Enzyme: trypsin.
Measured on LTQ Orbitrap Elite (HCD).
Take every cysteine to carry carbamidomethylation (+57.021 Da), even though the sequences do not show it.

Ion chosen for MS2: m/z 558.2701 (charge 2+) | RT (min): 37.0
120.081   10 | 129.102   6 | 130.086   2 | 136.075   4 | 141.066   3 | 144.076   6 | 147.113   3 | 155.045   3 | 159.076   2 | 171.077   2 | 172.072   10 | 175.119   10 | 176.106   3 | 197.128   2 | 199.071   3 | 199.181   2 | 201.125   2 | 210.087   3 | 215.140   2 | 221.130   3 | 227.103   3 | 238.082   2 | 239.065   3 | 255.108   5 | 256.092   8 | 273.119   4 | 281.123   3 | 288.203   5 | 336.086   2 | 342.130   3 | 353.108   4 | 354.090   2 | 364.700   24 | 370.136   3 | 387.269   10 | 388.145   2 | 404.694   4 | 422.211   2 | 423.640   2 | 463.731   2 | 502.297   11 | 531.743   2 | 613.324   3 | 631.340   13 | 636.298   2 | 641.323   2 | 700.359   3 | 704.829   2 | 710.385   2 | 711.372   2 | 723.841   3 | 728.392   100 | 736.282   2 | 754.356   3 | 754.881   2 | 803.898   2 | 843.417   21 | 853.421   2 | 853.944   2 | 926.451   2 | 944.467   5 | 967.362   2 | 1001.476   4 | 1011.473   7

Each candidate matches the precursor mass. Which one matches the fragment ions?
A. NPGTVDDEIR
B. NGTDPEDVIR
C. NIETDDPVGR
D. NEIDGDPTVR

Candidate B: NGTDPEDVIR.

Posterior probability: 99%
Fragment assignments: y6 at 728.392 | y6(2+) at 364.700 | y7 at 843.417 | y5 at 631.340 | y4 at 502.297 | b2 at 172.072 | y1 at 175.119 | y3 at 387.269 | b3-NH3 at 256.092 | a2 at 144.076 | y8 at 944.467 | b3-H2O at 255.108 | y2 at 288.203 | b3 at 273.119 | int. GT-H2O at 141.066 | int. PE at 227.103 | y5-H2O at 613.324 | b4-H2O at 370.136 | int. DPE at 342.130 | b2-NH3 at 155.045 | int. GT at 159.076 | b4 at 388.145 | y6-NH3 at 711.372 | y6-H2O at 710.385 | y8-H2O(2+) at 463.731 | y8-H2O at 926.451 | y7(2+) at 422.211